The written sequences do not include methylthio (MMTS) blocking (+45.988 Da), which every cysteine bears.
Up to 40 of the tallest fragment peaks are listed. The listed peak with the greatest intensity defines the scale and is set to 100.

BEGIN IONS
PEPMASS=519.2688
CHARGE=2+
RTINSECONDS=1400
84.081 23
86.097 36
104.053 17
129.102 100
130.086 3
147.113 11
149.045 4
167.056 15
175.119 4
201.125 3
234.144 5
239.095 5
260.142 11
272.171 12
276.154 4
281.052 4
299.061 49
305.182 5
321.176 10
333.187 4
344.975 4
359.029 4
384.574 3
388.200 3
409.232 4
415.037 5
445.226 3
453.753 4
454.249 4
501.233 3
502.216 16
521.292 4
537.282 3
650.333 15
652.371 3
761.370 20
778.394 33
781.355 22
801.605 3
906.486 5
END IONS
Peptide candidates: {"MKQESLSSK": "very high, 99%"}
Modifications: none | Chemical formula: C42H76N12O16S | Theoretical neutral mass: 1036.5223 Da | Cleavages seen: 7 of 8 | Species: Saccharomyces cerevisiae | Observed mass: 1036.523 Da
Fragment ions: Imm-K-NH3 = 84.081, Imm-L/I = 86.097, Imm-M = 104.053, y1-H2O+ = 129.102, y1-NH3+ = 130.086, y1+ = 147.113, y2+ = 234.144, b2+ = 260.142, y3+ = 321.176, b3+ = 388.200, y5+ = 521.292, y6+ = 650.333, y7-NH3+ = 761.370, y7+ = 778.394, y8+ = 906.486

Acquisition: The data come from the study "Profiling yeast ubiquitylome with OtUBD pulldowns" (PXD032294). The sample analysed here came from Saccharomyces cerevisiae. Conditions of this sample: material: whole cell lysate, affinity pulldown eluate; medium: YPD; time: mid-exponential phase. Enzyme used for proteolysis: trypsin. Note that the instrument was Q Exactive.